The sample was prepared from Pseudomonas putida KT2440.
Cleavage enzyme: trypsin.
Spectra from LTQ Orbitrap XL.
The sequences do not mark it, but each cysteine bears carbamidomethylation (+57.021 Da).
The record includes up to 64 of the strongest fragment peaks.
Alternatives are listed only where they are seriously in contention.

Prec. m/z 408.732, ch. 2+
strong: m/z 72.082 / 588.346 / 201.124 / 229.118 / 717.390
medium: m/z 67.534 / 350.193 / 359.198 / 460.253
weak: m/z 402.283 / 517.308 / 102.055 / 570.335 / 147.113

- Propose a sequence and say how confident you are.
  VEADRVK [high]

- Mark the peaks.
  imm(V) 72.082, imm(E) 102.055, y(1) 147.113, a(2) 201.124, b(2) 229.118, y(6)-H2O++ 350.193, y(6)++ 359.198, y(3) 402.283, y(4) 517.308, y(5)-H2O 570.335, y(5) 588.346, y(6) 717.390

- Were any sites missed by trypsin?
  1, after R5.

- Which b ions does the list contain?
  b2.

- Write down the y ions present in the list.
  y1, y3, y4, y5 and y6.

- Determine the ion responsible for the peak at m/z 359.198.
  m/z 359.198 is y(6)++: the last 6 residues (EADRVK), charge 2+.